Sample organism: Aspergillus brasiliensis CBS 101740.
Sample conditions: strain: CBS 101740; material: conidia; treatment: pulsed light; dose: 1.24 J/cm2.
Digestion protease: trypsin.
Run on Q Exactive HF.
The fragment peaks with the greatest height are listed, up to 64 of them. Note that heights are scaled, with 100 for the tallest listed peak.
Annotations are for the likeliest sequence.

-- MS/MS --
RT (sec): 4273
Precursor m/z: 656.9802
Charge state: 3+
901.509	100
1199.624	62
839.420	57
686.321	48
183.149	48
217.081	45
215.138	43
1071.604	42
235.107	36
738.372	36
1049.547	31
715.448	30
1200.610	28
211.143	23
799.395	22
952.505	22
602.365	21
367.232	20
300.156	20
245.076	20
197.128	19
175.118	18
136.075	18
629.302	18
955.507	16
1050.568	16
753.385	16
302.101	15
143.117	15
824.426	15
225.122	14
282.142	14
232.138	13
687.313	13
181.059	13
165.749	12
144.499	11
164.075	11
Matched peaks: 136.075: immonium Y, 175.118: y1+, 217.081: a2+, 245.076: b2+, 302.101: b3+, 629.302: y5+, 686.321: y6+, 799.395: y7+, 955.507: y9+, 1199.624: y11+
Best candidate: DEGM(+15.99)AIHPFGVLGSGYFR 90%
Mods: oxidation on M4
Precursor error: -0.6 ppm
Explained intensity: 28%
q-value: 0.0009
From protein: NADP-dependent oxidoreductase domain-containing protein (ASPBRDRAFT_36649, A0A1L9V0E0)
Taxon: Aspergillus brasiliensis
Probably co-isolated: EIGIGEIATVVGR, 2+, precursor 657.37. Ions: 232.138: y2+, 300.156: b3+, 602.365: y6+, 715.448: y7+, 901.509: y9+